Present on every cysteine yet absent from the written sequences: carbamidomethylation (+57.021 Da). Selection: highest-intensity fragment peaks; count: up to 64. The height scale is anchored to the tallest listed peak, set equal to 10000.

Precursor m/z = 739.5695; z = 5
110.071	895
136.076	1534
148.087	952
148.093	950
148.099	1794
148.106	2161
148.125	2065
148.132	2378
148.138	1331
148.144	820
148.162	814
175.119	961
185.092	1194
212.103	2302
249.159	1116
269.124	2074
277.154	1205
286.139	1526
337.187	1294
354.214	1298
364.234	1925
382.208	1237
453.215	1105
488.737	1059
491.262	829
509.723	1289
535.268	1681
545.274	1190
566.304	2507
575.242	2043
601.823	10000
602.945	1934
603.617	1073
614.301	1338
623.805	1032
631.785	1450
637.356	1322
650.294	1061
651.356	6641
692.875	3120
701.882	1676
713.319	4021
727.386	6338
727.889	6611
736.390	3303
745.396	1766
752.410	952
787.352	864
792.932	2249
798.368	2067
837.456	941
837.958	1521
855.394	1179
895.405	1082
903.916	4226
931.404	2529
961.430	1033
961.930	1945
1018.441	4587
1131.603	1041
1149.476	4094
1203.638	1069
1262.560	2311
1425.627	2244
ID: LIHSMVAHLEAVTSLAVDPNGLYLMSGSHDCSIR
Estimated confidence: 0.99
Close rivals: none close
PTMs: only the fixed ones | Chemical formula: C159H257N45O50S3 | Intensity explained: 71% | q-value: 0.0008 | Source protein: Striatin (STRN, O43815) | Protein's organism: Homo sapiens | Order taken from the database: L1-H3, S4-A7, H8-E10, L15-A16, G21-L22, G27-S28, C31-I33
Peak identities:
110.071 imm. H
136.076 imm. Y
175.119 y1
212.103 internal PN
249.159 internal LY-CO
269.124 internal PNG
277.154 internal LY
286.139 internal AVD
364.234 b3
382.208 internal PNGL
509.723 y9++
535.268 y4
545.274 internal PNGLY
566.304 b10++
575.242 y10++
601.823 b11++
602.945 y16+++
631.785 y11++
650.294 y5
651.356 b12++
692.875 b13-H2O++
701.882 b13++
713.319 y12++
736.390 b14-H2O++
745.396 b14++
752.410 b7
787.352 y6
792.932 b15-H2O++
798.368 y14++
837.456 b16++
837.958 b16++ M+1
855.394 y15++
895.405 y16-NH3++
903.916 y16++
931.404 y8
961.430 y17++
961.930 y17++ M+1
1018.441 y9
1131.603 b10
1149.476 y10
1262.560 y11
1425.627 y12

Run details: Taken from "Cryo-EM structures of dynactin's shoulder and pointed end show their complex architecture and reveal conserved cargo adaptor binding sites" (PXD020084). The sample under study is from Homo sapiens. Recorded for this sample: run type: fraction series; material: purified dynactin complex from brain; treatment: BS3 crosslinking; dose: 1.5 mM BS3; time: 2 hours crosslinking at 4 °C; extract: strong cation exchange crosslink enrichment; fraction: SCX fractions 24-27. Cleavage enzyme: trypsin. Spectra were acquired on Orbitrap Fusion Lumos.